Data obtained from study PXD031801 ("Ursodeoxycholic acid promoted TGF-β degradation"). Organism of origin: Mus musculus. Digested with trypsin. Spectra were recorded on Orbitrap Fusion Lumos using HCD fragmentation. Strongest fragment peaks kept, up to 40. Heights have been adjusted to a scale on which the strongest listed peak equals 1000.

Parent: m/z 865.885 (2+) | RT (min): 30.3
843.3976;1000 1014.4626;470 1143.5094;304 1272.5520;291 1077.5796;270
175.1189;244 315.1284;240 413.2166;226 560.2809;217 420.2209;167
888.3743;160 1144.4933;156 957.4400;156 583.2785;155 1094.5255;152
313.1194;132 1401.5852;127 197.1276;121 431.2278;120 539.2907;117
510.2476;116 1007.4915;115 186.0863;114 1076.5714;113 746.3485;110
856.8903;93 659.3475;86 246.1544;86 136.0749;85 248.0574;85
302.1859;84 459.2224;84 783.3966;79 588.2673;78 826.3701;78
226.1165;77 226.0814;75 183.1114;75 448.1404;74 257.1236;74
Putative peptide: [+26.0157]-RFEEEGNPYYSSAR
Probability: 90%
PTMs: an acetaldehyde adduct on the N-terminus
Share of listed intensity explained: 58%
Precursor neutral mass: 1729.755 Da
Assigned peaks: {"175.1189": "y1", "246.1544": "y2", "420.2209": "y4", "583.2785": "y5", "746.3485": "y6", "843.3976": "y7", "957.4400": "y8", "1014.4626": "y9", "1143.5094": "y10", "1272.5520": "y11", "1401.5852": "y12", "588.2673": "b4", "888.3743": "b7", "826.3701": "y7-17", "560.2809": "a4", "856.8903": "p-18^2+", "136.0749": "Y immonium"}